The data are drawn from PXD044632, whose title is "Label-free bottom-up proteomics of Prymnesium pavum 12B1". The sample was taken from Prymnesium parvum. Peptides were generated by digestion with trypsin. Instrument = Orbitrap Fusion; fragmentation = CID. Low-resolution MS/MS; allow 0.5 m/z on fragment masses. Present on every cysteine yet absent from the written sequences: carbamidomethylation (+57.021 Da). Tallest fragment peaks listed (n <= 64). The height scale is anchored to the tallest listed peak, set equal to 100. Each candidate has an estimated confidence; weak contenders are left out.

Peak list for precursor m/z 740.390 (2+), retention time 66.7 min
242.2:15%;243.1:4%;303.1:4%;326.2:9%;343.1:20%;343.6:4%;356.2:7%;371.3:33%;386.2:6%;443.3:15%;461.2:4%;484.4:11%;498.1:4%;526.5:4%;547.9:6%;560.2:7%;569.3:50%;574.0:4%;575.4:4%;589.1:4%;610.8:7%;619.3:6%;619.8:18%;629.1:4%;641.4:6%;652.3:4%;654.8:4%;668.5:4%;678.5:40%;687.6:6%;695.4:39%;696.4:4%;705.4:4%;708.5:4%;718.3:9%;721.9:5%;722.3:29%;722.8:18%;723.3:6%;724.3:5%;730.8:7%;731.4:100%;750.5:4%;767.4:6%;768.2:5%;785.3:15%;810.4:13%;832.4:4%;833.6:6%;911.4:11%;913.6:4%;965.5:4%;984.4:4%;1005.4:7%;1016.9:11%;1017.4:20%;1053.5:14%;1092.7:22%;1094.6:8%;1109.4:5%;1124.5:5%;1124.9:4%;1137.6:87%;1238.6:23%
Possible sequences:
  QLTPETDPNLPVR | 99%
Mods: none
Molecular formula: C64H106N18O22
Intensity explained: 59%
Backbone bonds with an ion: 7 of 12
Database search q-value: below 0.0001
From protein: PNPLA domain-containing protein (AB1Y20_008729, A0AB34ITV5)
Protein positions: 490-502
Residues the ladder does not order: Q1-L2, P4-E5, P8-N9, P11-R13
Fragment annotation:
* 731.4 = prec-H2O++
* 1137.6 = y_10
* 569.3 = b_5
* 695.4 = y_6
* 371.3 = y_3
* 1238.6 = y_11
* 1092.7 = b_10-NH3
* 343.1 = b_3
* 619.8 = y_11++
* 242.2 = b_2
* 785.3 = b_7
* 810.4 = y_7
* 911.4 = y_8
* 484.4 = y_4
* 326.2 = b_3-NH3
* 767.4 = b_7-H2O
* 1109.4 = b_10
* 652.3 = b_6-H2O
* 696.4 = y_6 M+1